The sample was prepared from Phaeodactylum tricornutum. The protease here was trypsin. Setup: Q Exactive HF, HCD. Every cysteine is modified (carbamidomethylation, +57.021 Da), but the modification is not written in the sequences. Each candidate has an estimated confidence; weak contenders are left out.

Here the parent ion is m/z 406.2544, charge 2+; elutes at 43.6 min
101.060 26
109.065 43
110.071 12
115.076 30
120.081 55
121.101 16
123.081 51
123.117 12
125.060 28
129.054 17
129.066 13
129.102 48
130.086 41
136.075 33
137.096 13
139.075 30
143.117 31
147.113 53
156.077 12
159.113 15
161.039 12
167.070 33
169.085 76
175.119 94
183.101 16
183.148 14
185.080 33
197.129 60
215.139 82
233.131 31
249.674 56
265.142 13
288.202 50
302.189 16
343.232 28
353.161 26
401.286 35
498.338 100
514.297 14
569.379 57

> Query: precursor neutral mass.
The expression (m/z − 1.00728) × 2 evaluates to 810.494 Da.

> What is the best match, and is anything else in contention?
EIAPLLR
Certainty: 0.98

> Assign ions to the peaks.
y1 175.119
a2 215.139
y4^2 249.674
y2 288.202
y3 401.286
y4 498.338
y5 569.379

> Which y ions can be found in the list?
y1, y2, y3, y4 and y5.

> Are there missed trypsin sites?
No missed sites.

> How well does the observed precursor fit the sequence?
By calculation the m/z is 406.2554, which means an error of -2.6 ppm.